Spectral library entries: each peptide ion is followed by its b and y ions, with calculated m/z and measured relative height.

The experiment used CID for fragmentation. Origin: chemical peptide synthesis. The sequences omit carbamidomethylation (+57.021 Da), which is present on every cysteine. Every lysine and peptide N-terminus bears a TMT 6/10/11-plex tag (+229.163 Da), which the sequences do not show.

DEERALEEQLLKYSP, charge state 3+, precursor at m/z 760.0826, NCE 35
345.197 [400] b1
380.195 [200] b4^2+
472.256 [200] b6^2+
474.240 [400] b2
536.777 [600] b7^2+
601.299 [700] b8^2+
603.282 [300] b3
665.328 [700] b9^2+
721.870 [10000] b10^2+
723.424 [700] y4
724.914 [300] y10^2+
778.412 [500] b11^2+
836.508 [500] y5
838.483 [500] y12^2+
903.004 [1000] y13^2+
943.505 [100] b6
949.592 [200] y6
957.041 [400] b12^2+
967.525 [600] y14^2+
1038.573 [300] b13^2+
1072.547 [200] b7
1077.651 [300] y7
1082.089 [200] b14^2+
1206.693 [200] y8

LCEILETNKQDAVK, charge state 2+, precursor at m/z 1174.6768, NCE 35
343.254 [300] b1
376.276 [2200] y1
475.344 [1300] y2
503.285 [400] b2
546.381 [6802] y3
632.328 [3000] b3
661.408 [1500] y4
681.411 [600] y8^2+
745.412 [2700] b4
780.447 [200] b9^2+
789.467 [1300] y5
802.475 [900] y10^2+
858.496 [4099] b5
901.990 [7998] b11^2+
923.538 [600] y12^2+
937.508 [1700] b12^2+
987.538 [6299] b6
1003.553 [1500] y13^2+
1088.586 [2100] b7
1146.725 [1300] y6
1202.629 [700] b8
1260.768 [1400] y7
1361.815 [3899] y8
1490.858 [2600] y9
1559.887 [1000] b9
1603.942 [2400] y10
1687.945 [1000] b10
1717.026 [1100] y11
1802.972 [10000] b11
1846.069 [500] y12
1874.009 [1200] b12
1973.078 [3301] b13

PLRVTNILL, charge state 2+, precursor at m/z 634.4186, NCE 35
245.186 [200] y2
440.307 [100] b2
455.787 [1700] b6^2+
512.329 [3701] b7^2+
568.871 [10000] b8^2+
596.408 [100] b3
910.567 [400] b6
1023.651 [900] b7
1136.735 [100] b8